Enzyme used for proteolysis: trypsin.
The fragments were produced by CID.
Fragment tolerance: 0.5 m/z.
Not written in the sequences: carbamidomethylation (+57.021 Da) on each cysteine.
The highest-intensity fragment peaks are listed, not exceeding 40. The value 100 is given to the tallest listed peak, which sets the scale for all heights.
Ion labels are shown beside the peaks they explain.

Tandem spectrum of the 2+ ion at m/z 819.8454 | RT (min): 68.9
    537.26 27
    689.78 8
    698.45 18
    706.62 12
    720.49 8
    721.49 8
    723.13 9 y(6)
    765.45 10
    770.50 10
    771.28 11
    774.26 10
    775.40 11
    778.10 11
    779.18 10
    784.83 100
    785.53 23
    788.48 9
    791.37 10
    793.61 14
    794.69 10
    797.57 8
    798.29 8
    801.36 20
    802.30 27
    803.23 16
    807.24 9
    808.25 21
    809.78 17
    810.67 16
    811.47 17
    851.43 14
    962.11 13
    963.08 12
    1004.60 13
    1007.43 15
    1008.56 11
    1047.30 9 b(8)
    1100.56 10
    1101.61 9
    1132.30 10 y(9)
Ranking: {"FTEEFDFMAMNEK": 0.90}
Mass error: +1.3 ppm
Share of listed intensity explained: 5%
Backbone bonds with an ion: 3 of 12
Residues the ladder does not order: F1-E4, F5-F7, A9-K13